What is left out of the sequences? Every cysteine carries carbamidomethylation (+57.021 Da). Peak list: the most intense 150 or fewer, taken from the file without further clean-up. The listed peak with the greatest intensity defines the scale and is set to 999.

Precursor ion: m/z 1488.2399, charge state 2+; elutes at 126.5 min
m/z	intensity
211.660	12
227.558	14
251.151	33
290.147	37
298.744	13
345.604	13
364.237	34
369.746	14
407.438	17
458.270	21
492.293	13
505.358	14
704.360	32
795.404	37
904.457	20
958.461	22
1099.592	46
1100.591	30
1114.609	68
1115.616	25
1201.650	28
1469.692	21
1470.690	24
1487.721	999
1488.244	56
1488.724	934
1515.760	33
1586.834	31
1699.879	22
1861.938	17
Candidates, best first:
* LHLQSTDYGNFLANEASPLTVSVIDDR (0.99)
Modifications: none; Molecular formula: C130H203N35O45; Calculated mass: 2974.4672 Da; Mass error: -0.7 ppm; Explained intensity: 18%; Cleavages seen: 13 of 26; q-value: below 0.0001; Organism: Homo sapiens; Precursor neutral mass: 2974.465 Da; Residues whose order the peaks leave open: L1-H2, S5-D7, G9-F11, N14-A16, P18-L19, T20-V21, S22-D25, D26-R27
Explained peaks:
1114.609 → y10
1488.244 → prec++
795.404 → b7
290.147 → y2
364.237 → b3
251.151 → b2
1515.760 → y14
704.360 → y6
1586.834 → y15
1201.650 → y11
1115.616 → y10 isotope
1699.879 → y16
958.461 → b8
904.457 → y8
492.293 → b4

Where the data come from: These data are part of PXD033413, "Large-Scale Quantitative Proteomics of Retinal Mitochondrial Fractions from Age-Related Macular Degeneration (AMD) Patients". Sample source (organism): Homo sapiens. Recorded for this sample: material: retinal pigment epithelium, organelle-enriched fraction; clinical group: no AMD (Minnesota Grading System stage 1). Cleaved with trypsin. The peptides were measured on Orbitrap Fusion Lumos.